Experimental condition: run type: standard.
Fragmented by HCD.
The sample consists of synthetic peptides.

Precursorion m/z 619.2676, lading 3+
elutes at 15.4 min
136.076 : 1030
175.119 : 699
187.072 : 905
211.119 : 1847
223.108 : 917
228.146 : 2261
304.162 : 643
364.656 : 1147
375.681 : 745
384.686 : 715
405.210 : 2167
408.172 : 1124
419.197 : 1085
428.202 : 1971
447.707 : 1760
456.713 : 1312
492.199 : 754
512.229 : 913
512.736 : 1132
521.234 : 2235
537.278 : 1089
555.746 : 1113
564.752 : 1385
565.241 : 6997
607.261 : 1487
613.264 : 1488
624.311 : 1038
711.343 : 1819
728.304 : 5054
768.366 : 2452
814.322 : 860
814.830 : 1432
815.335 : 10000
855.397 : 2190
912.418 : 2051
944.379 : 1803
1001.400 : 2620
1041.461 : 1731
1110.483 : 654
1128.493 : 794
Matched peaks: {"y1": 175.12, "y2": 304.16, "y3": 405.21, "y4": 565.24, "y5": 728.30, "y5^2": 364.66, "y6": 815.34, "y6^2": 408.17, "y7": 944.38, "y8": 1001.40, "y15^2": 814.83, "b2": 228.15, "b5": 537.28, "b6": 624.31, "b7": 711.34, "b8": 768.37, "b8^2": 384.69, "b9": 855.40, "b9^2": 428.20, "b10": 912.42, "b10^2": 456.71, "b11": 1041.46, "b11^2": 521.23, "b12": 1128.49, "b12^2": 564.75, "y8-18^2": 492.20, "b2-17": 211.12, "b8-18^2": 375.68, "b9-18^2": 419.20, "b10-18^2": 447.71, "b11-18^2": 512.23, "b12-18": 1110.48, "b12-18^2": 555.75, "parent-18^3": 613.26, "int GE": 187.07, "immonium Y": 136.08}
Top candidate: ARPPDSSGSGESYC[Carbamidomethyl]TER (confident, 99%)
Modified residues: carbamidomethylation on C14 | Elemental formula: C73H114N24O31S | Precursor mass error: +0.4 ppm